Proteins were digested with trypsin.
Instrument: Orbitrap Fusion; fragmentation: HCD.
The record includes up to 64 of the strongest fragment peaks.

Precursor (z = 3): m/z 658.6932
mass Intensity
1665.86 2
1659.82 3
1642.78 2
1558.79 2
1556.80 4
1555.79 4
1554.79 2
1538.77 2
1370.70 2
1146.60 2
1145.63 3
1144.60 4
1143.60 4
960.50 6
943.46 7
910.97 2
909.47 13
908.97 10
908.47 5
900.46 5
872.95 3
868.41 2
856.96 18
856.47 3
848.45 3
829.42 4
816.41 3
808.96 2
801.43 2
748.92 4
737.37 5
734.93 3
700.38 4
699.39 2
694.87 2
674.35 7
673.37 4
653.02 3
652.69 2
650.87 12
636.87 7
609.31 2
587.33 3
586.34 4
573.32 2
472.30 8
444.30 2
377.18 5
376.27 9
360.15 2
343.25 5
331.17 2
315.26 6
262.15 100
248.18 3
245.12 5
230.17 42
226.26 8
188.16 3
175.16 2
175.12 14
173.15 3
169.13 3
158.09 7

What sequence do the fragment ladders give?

Neutral mass 1973.058 Da (precursor m/z 658.6932, 3+).

y series, C-terminal residue first, counted from water plus a proton (19.018):
y1 175.12: +156.10 = R
y2 262.15: +87.03 = S
y3 377.18: +115.03 = a gap consistent with D
y? 674.35: +297.17 = residues left unassigned
From the final y ion to the whole peptide (MH+): 1299.72 = residues left unassigned

Series: b; read from: N-terminus; start: a proton (1.007):
b1 343.25: +342.24 = L/I with the terminal +229.16
b2 472.30: +129.05 = E
b3 586.34: +114.04 = N
b4 700.38: +114.04 = N
b5 829.42: +129.04 = E
b6 943.46: +114.04 = N

The complement of y 674.35 lies 357.26 from b 943.46: K(+229.16)

So far the sequence reads (tmt)-LENNENK(tmt)[297.17][115.03]SR, with masses in place of the unread parts. L = Leu or Ile.

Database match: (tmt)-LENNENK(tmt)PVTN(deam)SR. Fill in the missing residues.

297.17 = PVT (calculated 297.169)
115.03 = N(deam) (calculated 115.027)
Calculated mass 1973.058 Da; observed 1973.058 Da.

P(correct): 0.99
Assignments: 262.15 -> y2 | 230.17 -> tag ion | 856.96 -> b11^2+ | 175.12 -> y1 | 650.87 -> b7^2+ | 472.30 -> b2 | 674.35 -> y6 | 158.09 -> y1-NH3 | 943.46 -> b6 | 315.26 -> a1 | 343.25 -> b1 | 245.12 -> y2-NH3 | 377.18 -> y3 | 586.34 -> b3 | 748.92 -> b9^2+ | 700.38 -> b4 | 829.42 -> b5 | 653.02 -> precursor-NH3^3+ | 848.45 -> b11-NH3^2+ | 1145.63 -> y8 | 816.41 -> y12^2+ | 652.69 -> precursor-H2O^3+ | 360.15 -> y3-NH3 | 444.30 -> a2 | 699.39 -> b8^2+ | 694.87 -> y10^2+ | 573.32 -> y8^2+ | 801.43 -> a5